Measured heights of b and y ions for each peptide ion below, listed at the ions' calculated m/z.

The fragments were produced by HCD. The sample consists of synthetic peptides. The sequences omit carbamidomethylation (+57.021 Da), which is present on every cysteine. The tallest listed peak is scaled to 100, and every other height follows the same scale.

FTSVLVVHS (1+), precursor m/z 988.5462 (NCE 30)
243.109 100 y2
249.123 15 b2
342.177 64 y3
435.224 27 b4
441.246 32 y4
548.308 44 b5
647.376 41 b6
883.504 32 b8

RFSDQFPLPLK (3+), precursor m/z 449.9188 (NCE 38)
147.113 24 y1
260.197 16 y2
284.197 3 y5²⁺
304.177 6 b2
357.250 72 y3
391.209 7 b3
470.334 8 y4
506.236 100 b4
567.386 16 y5
634.294 46 b5
714.455 1 y6
781.363 3 b6

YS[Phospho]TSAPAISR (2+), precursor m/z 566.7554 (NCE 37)
175.119 17 y1
262.151 7 y2
272.166 15 y5²⁺
331.069 3 b2
375.235 5 y3
446.272 9 y4
543.325 100 y5
614.362 26 y6
701.394 42 y7
802.442 20 y8
969.440 2 y9

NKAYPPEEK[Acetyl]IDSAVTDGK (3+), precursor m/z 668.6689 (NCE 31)
147.113 14 y1
204.134 26 y2
243.145 8 b2
314.182 17 b3
319.161 5 y3
420.209 31 y4
477.246 70 b4
519.277 21 y5
550.275 6 b9²⁺
574.298 8 b5
590.314 15 y6
677.346 26 y7
715.854 24 y13²⁺
764.380 100 y14²⁺
792.373 87 y8
800.394 8 b7
905.457 53 y9
929.436 8 b8
1075.563 7 y10
1099.542 8 b9

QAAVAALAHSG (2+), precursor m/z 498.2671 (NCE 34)
163.071 5 y2
200.103 39 b2
271.140 35 b3
300.130 100 y3
370.208 3 b4
371.167 40 y4
484.251 24 y5
555.289 43 y6
626.326 76 y7
725.394 17 y8
796.431 25 y9
867.468 5 y10

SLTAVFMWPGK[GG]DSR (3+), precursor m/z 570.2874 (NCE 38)
175.119 7 y1
201.123 18 b2
262.151 29 y2
302.171 3 b3
373.208 2 b4
377.178 3 y3
387.199 16 y6²⁺
472.277 1 b5
480.238 4 y7²⁺
619.316 4 y4
676.337 18 y5
773.390 100 y6
959.469 25 y7
1090.510 13 y8
1237.578 8 y9
1336.647 1 y10

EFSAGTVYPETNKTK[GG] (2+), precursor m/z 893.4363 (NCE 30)
261.156 8 y1
277.118 7 b2
362.203 9 y2
364.150 5 b3
435.187 2 b4
466.246 3 y7²⁺
490.298 11 y3
492.209 3 b5
547.777 3 y8²⁺
593.257 4 b6
604.341 9 y4
692.325 4 b7
705.389 12 y5
834.432 6 y6
855.388 2 b8
931.484 100 y7
1094.548 51 y8
1193.616 11 y9
1294.664 5 y10
1351.685 9 y11
1422.722 2 y12
1509.754 2 y13

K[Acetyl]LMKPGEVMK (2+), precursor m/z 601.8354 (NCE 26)
147.113 45 y1
278.153 40 y2
284.197 54 b2
377.222 19 y3
413.728 7 b7²⁺
415.237 29 b3
460.241 2 y8²⁺
463.262 18 b8²⁺
516.783 10 y9²⁺
528.783 2 b9²⁺
543.332 9 b4
563.286 3 y5
660.339 92 y6
788.433 37 y7
826.449 29 b7
919.474 100 y8
925.518 68 b8
1032.558 16 y9
1056.558 42 b9

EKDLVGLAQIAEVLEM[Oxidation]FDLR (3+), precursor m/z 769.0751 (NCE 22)
175.119 16 y1
258.145 3 b2
288.203 29 y2
349.171 3 y5²⁺
373.172 1 b3
403.230 20 y3
413.692 9 y6²⁺
470.234 21 y7²⁺
477.766 11 b9²⁺
486.256 4 b4
519.768 16 y8²⁺
534.308 14 b10²⁺
550.298 29 y4
569.827 13 b11²⁺
584.289 6 y9²⁺
585.324 17 b5
619.808 9 y10²⁺
634.348 46 b12²⁺
642.346 3 b6
676.350 6 y11²⁺
683.882 41 b13²⁺
697.334 44 y5
740.424 14 b14²⁺
755.430 20 b7
775.898 9 y13²⁺
804.946 9 b15²⁺
826.376 100 y6
860.951 6 y15²⁺
878.464 9 b16²⁺
910.485 3 y16²⁺
939.460 87 y7
951.998 1 b17²⁺
954.525 23 b9
1009.511 11 b18²⁺
1038.529 31 y8
1066.053 3 b19²⁺
1067.609 11 b10
1138.647 7 b11
1167.571 36 y9
1238.609 30 y10
1267.689 19 b12
1351.693 6 y11
1366.758 13 b13
1479.842 3 b14

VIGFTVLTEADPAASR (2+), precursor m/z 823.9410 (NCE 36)
175.119 4 y1
213.160 11 b2
262.151 2 y2
270.181 10 b3
333.188 2 y3
501.278 100 y5
518.297 2 b5
616.305 3 y6
687.342 7 y7
816.385 7 y8
917.432 20 y9
1030.516 19 y10
1129.585 8 y11
1230.632 9 y12
1434.722 4 y14